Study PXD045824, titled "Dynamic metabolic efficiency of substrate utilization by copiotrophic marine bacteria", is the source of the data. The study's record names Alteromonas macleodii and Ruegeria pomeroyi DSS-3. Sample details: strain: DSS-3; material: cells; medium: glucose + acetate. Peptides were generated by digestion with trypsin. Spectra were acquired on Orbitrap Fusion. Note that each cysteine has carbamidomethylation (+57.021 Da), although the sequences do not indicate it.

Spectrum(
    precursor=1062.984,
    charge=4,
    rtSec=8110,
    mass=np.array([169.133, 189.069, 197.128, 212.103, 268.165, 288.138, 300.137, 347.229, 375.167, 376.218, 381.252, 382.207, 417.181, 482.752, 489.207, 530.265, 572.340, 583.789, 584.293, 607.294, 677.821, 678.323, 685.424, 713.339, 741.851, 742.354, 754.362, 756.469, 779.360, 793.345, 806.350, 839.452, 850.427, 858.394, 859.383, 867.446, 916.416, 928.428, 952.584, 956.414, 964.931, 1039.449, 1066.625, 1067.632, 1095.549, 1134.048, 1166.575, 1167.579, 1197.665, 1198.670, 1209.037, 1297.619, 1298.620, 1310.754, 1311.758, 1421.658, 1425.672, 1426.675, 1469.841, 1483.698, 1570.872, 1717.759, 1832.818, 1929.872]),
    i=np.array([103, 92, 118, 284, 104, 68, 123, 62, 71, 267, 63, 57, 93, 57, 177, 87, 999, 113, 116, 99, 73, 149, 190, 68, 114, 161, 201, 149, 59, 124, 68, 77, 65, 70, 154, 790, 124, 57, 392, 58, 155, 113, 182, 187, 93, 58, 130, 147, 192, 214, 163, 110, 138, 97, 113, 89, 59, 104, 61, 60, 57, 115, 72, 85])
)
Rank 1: MGVEIVPSHNELDYTFPNYNPNPEAMEMLHDMADTVK 90%
Modified residues: none; Elemental formula: C185H278N46O61S4; Species: Ruegeria pomeroyi; Measured neutral mass: 4247.907 Da; Order not fixed by the main ion series: M1-G2, V6-F16, P17-N20, P21-N22, P23-L29, D31-D34, T35-K37
Fragment ions: 1209.037 (y(21)^2+) | 964.931 (y(17)^2+) | 859.383 (y(15)^2+) | 916.416 (y(8)) | 1717.759 (y(15)) | 417.181 (b(4)) | 189.069 (b(2)) | 530.265 (b(5)) | 288.138 (b(3)) | 806.350 (y(21)^3+) | 347.229 (y(3)) | 779.360 (y(7)) | 956.414 (y(17)-NH3^2+)
Likely also present: HGINNAFLPMAMGAGMTSAIMNPVALPVTQK/3 at m/z 1061.54, with 376.218 (y(3)) | 572.340 (y(5)) | 607.294 (b(6)) | 685.424 (y(6)) | 754.362 (b(7)) | 867.446 (b(8)) | 952.584 (y(9)) | 1066.625 (y(10)) | 1166.575 (b(11)) | 1197.665 (y(11)) | 1297.619 (b(12)) | 1310.754 (y(12)) | 1425.672 (b(14))